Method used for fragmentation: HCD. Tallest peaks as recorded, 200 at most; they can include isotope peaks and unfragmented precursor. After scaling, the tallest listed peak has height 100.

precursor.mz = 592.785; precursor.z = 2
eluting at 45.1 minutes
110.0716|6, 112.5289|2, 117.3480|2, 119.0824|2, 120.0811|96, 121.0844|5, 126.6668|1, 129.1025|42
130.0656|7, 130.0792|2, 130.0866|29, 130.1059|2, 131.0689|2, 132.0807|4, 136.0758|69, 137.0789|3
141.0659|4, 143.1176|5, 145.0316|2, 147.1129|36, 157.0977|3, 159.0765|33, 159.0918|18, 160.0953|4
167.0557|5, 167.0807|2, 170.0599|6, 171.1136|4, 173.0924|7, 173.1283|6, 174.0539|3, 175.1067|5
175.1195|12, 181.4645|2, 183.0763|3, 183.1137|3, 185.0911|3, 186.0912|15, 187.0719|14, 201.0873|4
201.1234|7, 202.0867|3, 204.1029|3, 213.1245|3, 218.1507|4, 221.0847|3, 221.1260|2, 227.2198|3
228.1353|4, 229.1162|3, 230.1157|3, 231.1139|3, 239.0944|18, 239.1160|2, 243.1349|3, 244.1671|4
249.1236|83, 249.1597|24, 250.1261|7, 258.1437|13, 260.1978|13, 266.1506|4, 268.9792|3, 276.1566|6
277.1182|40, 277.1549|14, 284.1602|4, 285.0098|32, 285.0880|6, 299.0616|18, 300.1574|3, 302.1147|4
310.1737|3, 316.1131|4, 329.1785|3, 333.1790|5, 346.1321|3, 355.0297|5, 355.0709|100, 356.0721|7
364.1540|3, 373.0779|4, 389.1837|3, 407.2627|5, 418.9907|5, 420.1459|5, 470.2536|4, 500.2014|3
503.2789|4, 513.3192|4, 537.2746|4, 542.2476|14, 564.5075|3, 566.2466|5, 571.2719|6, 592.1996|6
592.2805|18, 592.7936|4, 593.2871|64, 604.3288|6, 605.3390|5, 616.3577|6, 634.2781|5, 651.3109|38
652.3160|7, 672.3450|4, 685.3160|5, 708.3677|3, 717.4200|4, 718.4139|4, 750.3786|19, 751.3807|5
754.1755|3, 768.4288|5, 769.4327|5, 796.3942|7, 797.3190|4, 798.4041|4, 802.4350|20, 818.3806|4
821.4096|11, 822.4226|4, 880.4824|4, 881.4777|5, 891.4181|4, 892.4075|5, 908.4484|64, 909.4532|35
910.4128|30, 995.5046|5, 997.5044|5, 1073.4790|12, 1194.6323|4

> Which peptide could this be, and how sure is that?
FESAVNNFEK, 99%

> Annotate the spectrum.
imm F: 120.0811
imm F iso1: 121.0844
y1-H2O: 129.1025
y1-NH3: 130.0866
y1: 147.1129
a2: 249.1236
a2 iso1: 250.1261
y2-H2O: 258.1437
y2: 276.1566
b2: 277.1182
b3: 364.1540
y5-NH3: 634.2781
y5: 651.3109
y5 iso1: 652.3160
y6: 750.3786
y6 iso1: 751.3807
y7: 821.4096
y8-NH3: 891.4181
y8: 908.4484
y8 iso1: 909.4532

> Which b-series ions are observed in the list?
b2 and b3.

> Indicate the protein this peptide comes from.
Outer dynein arm-docking complex subunit 4 (ODAD4, Q96NG3), residues 453 to 462.

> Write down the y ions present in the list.
y1, y2, y5, y6, y7 and y8.